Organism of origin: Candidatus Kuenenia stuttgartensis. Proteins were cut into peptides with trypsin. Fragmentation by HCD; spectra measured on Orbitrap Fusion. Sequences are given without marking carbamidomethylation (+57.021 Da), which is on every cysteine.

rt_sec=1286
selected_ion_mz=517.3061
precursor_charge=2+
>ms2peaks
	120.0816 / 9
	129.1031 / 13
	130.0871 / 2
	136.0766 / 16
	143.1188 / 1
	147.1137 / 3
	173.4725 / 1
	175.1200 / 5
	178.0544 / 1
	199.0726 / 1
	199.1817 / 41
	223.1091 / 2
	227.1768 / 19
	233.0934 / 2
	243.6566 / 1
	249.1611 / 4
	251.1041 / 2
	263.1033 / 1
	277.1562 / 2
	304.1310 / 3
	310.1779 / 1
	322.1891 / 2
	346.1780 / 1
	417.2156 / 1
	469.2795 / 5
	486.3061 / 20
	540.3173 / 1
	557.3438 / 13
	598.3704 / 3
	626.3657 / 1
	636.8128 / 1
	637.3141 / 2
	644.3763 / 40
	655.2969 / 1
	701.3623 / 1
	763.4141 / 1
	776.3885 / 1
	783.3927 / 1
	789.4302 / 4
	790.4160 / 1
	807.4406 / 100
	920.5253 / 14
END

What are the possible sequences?
ILYSAPTIR, near certain

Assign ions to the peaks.
* 175.1200 = y1
* 486.3061 = y4
* 243.6566 = y4++
* 557.3438 = y5
* 644.3763 = y6
* 807.4406 = y7
* 920.5253 = y8
* 227.1768 = b2
* 469.2795 = y4-NH3
* 540.3173 = y5-NH3
* 626.3657 = y6-H2O
* 789.4302 = y7-H2O
* 790.4160 = y7-NH3
* 199.1817 = a2
* 223.1091 = internal YS-CO
* 233.0934 = internal YS-H2O
* 249.1611 = internal LY-CO
* 251.1041 = internal YS
* 277.1562 = internal LY
* 136.0766 = Imm-Y

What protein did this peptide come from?
Multifunctional fusion protein (secF, A0A6G7GKN5, Kuenenia stuttgartiensis), residues 276 to 284; number of other genes with the same peptide: 1.

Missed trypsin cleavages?
Missed cleavages: none.

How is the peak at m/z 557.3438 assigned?
The m/z 557.3438 peak is y5, meaning the last 5 residues (APTIR), charge 1+.